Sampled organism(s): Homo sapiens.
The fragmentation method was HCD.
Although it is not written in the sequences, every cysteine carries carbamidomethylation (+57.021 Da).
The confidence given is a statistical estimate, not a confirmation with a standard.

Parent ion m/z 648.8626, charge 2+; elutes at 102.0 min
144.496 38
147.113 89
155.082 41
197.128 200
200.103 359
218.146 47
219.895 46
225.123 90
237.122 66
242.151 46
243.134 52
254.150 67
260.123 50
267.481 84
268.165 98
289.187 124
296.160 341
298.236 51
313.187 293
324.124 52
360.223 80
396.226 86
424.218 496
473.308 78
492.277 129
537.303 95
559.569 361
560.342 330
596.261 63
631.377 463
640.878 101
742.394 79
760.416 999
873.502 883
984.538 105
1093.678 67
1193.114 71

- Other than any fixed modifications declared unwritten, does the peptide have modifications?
  Yes, report cyclisation to pyroglutamate on the N-terminus.

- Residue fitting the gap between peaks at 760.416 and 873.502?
  The residue matching the gap of 113.086 is leucine or isoleucine (L/I), residue mass 113.084.

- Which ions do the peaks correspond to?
  760.416	y8+
873.502	y9+
424.218	b4+
631.377	y7+
200.103	internal AQ
296.160	b3+
560.342	y6+
313.187	internal IAQ
197.128	a2+
492.277	y10-H2O++
289.187	y3+
984.538	y10-NH3+
268.165	a3+
537.303	b5+
225.123	b2+
147.113	y1+
396.226	a4+
360.223	y4+
473.308	y5+
243.134	internal LE
242.151	internal QL

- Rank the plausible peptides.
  {"[Gln->pyro-Glu]-QIAQLEASLAAAK": 0.99}

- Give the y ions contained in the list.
  y1, y3, y4, y5, y6, y7, y8 and y9.

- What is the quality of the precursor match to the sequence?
  m/z (calc) = 648.8615; error = +1.6 ppm.